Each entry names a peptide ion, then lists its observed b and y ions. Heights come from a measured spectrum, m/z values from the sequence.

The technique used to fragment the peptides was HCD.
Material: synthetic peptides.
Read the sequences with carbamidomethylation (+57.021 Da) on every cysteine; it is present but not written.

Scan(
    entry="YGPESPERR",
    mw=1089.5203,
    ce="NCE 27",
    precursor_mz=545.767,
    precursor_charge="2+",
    data=[
    (175.12,290,"y1+"),
    (221.09,60,"b2+"),
    (322.68,380,"y5++"),
    (331.22,1000,"y2+"),
    (435.73,480,"y7++"),
    (447.19,150,"b4+"),
    (458.71,70,"b8++"),
    (464.24,260,"y8++"),
    (534.22,90,"b5+"),
    (557.32,180,"y4+"),
    (644.35,240,"y5+"),
    (760.31,740,"b7+"),
    (916.42,240,"b8+")
]
)